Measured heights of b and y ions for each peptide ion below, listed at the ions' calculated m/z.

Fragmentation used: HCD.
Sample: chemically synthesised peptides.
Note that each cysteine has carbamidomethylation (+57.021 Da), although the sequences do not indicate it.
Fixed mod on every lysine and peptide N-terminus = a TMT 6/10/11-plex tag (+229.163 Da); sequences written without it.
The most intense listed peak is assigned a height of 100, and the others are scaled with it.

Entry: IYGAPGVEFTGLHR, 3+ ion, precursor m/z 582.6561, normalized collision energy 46
156.59|2.0% = y2^2
175.12|48.0% = y1
241.65|2.0% = y4^2
292.17|2.0% = y5^2
312.18|12.0% = y2
343.25|53.0% = b1
425.26|6.0% = y3
482.28|24.0% = y4
506.32|37.0% = b2
563.34|100.0% = b3
583.33|25.0% = y5
634.38|89.0% = b4
730.40|23.0% = y6
788.45|39.0% = b6
859.44|17.0% = y7
887.52|4.0% = b7
958.51|2.0% = y8
1015.53|7.0% = y9

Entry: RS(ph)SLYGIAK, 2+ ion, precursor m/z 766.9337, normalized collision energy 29
376.28|86.0% = y1
386.27|100.0% = b1
447.31|67.0% = y2
560.40|14.0% = y3
579.30|6.0% = b8^2
617.42|56.0% = y4
753.39|12.0% = b4
780.48|44.0% = y5
893.57|19.0% = y6
916.45|19.0% = b5
973.47|6.0% = b6
980.60|45.0% = y7
1086.55|11.0% = b7
1147.60|12.0% = y8

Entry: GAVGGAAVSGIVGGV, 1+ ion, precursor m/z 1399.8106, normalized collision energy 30
287.19|6.0% = b1
331.20|4.0% = y4
358.23|26.0% = b2
457.30|39.0% = b3
514.32|17.0% = b4
571.34|19.0% = b5
588.34|3.0% = y7
642.38|52.0% = b6
687.40|1.0% = y8
713.41|100.0% = b7
812.48|99.0% = b8
899.51|43.0% = b9
943.52|2.0% = y12
956.54|62.0% = b10
1042.59|1.0% = y13
1069.62|80.0% = b11
1168.69|56.0% = b12
1225.71|15.0% = b13
1282.73|10.0% = b14

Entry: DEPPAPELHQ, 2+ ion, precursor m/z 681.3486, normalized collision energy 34
147.08|20.0% = y1
284.14|92.0% = y2
345.20|35.0% = b1
397.22|16.0% = y3
474.24|87.0% = b2
526.26|1.0% = y4
571.29|33.0% = b3
608.31|15.0% = b9^2
623.31|18.0% = y5
668.35|6.0% = b4
694.35|2.0% = y6
739.38|100.0% = b5
791.40|2.0% = y7
836.44|2.0% = b6
888.46|12.0% = y8
965.48|64.0% = b7
1078.56|38.0% = b8

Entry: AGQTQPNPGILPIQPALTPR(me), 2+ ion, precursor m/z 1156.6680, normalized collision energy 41
189.13|14.0% = y1
286.19|23.0% = y2
301.21|45.0% = b1
358.23|42.0% = b2
387.24|7.0% = y3
486.29|90.0% = b3
500.32|4.0% = y4
560.35|11.0% = y10^2
587.34|68.0% = b4
668.41|22.0% = y6
715.39|100.0% = b5
796.47|6.0% = y7
812.45|5.0% = b6
926.49|35.0% = b7
1006.60|30.0% = y9
1023.54|2.0% = b8
1080.56|14.0% = b9
1119.69|9.0% = y10
1193.65|10.0% = b10
1232.77|2.0% = y11
1306.73|7.0% = b11
1386.85|18.0% = y13
1500.89|2.0% = y14
1597.94|17.0% = y15